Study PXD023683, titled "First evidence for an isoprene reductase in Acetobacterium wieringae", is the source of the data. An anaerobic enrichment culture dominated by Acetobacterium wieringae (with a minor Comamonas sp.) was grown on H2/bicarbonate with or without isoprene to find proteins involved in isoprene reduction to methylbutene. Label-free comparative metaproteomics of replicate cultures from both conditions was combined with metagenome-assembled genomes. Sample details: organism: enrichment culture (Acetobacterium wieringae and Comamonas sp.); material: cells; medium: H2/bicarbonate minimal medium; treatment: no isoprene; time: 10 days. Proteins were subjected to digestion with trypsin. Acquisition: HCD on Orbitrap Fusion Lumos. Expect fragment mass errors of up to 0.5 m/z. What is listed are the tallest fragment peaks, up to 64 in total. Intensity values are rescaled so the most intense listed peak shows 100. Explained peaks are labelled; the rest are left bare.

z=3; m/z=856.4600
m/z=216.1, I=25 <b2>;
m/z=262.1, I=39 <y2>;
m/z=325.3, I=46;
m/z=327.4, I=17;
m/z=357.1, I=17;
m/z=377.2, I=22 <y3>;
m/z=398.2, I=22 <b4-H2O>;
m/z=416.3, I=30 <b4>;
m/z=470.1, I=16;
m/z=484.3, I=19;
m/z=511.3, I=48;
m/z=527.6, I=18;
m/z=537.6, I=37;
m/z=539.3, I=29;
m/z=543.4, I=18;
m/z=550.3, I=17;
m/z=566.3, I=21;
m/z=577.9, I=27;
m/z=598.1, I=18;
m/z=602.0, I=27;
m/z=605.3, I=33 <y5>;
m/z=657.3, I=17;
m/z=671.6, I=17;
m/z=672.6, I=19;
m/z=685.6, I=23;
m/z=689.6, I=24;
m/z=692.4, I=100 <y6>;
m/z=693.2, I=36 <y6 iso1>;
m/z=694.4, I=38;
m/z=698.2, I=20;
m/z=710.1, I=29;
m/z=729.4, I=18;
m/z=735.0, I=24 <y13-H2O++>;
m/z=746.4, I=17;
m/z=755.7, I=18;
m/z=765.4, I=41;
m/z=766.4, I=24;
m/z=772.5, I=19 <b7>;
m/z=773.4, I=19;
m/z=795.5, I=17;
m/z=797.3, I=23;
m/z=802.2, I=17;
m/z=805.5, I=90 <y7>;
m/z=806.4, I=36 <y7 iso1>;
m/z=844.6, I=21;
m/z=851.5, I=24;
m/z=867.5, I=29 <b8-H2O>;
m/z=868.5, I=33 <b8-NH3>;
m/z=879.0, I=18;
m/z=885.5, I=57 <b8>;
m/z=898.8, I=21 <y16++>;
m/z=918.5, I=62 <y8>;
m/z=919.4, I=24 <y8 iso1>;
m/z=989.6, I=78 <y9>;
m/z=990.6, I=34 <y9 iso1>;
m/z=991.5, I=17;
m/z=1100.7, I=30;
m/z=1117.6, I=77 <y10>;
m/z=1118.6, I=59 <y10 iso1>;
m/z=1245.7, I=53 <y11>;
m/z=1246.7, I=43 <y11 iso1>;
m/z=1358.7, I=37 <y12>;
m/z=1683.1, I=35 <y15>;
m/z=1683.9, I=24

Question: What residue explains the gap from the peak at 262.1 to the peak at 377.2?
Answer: The residue mass of aspartate (D) is 115.0, which matches the gap of 115.1.

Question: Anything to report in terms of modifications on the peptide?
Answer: Modifications to report: none.

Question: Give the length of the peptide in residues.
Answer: Length: 23 residues.

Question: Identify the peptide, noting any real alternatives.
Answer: TNVTIDQIPVQLQQALISVEDSR
How sure: very strong